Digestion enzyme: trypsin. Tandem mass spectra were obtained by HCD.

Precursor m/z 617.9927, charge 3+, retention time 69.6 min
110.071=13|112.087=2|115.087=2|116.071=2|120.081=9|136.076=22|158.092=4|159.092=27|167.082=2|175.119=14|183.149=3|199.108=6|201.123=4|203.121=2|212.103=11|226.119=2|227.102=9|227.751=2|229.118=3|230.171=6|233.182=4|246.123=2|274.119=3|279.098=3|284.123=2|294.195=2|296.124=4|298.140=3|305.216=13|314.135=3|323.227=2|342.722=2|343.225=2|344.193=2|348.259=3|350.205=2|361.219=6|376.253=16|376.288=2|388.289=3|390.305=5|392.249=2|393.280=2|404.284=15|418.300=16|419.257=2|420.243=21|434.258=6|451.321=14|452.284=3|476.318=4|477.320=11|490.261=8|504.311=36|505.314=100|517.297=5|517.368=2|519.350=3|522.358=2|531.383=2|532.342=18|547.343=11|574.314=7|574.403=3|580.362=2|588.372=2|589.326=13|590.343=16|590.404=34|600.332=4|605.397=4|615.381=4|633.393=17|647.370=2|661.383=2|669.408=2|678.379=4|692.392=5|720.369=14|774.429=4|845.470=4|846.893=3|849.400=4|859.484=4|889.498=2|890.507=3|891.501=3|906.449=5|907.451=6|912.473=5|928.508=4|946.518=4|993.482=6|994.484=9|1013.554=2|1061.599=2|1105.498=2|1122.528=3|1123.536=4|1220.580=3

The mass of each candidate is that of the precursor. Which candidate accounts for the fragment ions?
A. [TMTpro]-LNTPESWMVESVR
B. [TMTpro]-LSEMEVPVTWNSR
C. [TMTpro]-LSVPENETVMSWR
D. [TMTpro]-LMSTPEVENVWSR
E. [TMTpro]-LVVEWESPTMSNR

Candidate A: [TMTpro]-LNTPESWMVESVR.

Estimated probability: 99%
Ions assigned: immonium W (159.092); b2 (532.342); b3 (633.393); b1 (418.300); y1 (175.119); y6 (720.369); cleaved tag (305.216); y5 (589.326); y4 (490.261); y8 (993.482); y3 (361.219); a1 (390.305); y7 (906.449); a3 (605.397); int. PES-H2O (296.124); b6-H2O (928.508); b3-H2O (615.381); y1-NH3 (158.092); b6 (946.518); b5 (859.484); int. PES (314.135); y9 (1122.528); immonium R-NH3 (112.087); y9-NH3 (1105.498); y3-NH3 (344.193)